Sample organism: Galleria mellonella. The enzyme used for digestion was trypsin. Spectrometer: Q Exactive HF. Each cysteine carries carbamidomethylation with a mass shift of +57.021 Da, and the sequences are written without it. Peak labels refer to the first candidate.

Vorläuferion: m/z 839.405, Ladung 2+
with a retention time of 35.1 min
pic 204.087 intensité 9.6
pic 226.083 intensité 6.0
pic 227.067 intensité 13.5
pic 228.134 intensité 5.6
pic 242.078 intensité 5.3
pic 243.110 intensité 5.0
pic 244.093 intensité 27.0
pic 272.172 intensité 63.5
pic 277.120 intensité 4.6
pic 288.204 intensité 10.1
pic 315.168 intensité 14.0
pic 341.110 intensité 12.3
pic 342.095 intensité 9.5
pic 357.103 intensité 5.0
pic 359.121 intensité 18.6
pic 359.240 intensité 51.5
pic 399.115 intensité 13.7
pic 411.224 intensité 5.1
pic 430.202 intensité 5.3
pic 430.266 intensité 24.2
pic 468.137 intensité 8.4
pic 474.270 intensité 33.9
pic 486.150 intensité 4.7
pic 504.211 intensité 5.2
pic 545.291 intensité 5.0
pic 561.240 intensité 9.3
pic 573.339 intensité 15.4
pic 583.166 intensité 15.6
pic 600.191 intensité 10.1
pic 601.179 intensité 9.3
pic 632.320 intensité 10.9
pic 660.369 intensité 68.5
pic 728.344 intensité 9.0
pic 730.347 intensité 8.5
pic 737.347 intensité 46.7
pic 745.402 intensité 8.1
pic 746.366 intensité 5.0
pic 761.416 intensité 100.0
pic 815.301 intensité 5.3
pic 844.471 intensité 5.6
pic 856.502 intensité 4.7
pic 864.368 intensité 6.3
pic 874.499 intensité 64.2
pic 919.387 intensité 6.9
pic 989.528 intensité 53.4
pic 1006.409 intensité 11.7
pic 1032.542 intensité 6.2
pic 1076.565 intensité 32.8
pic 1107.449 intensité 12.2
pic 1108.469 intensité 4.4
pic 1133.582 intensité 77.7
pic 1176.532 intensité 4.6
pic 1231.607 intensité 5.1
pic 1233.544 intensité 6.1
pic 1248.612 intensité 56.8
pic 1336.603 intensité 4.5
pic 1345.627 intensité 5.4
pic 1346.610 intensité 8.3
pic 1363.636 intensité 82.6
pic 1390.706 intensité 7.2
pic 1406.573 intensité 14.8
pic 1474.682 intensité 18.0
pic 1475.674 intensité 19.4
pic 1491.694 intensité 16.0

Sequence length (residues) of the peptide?
16 residues.

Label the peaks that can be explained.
[(228.134, "int. VQ"), (244.093, "int. QD"), (288.204, "y2"), (315.168, "b3"), (359.121, "int. QDN[Deamidated]"), (359.240, "y3"), (474.270, "y4"), (573.339, "y5"), (660.369, "y6"), (737.347, "y14-H2O++"), (761.416, "y7"), (874.499, "y8"), (989.528, "y9"), (1076.565, "y10"), (1133.582, "y11"), (1248.612, "y12"), (1345.627, "y13-H2O"), (1346.610, "y13-NH3"), (1363.636, "y13"), (1474.682, "y14-NH3"), (1475.674, "y14-NH3 M+1"), (1491.694, "y14")]

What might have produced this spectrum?
SVQDN[Deamidated]GSDLTSVDALR (very high, 99%)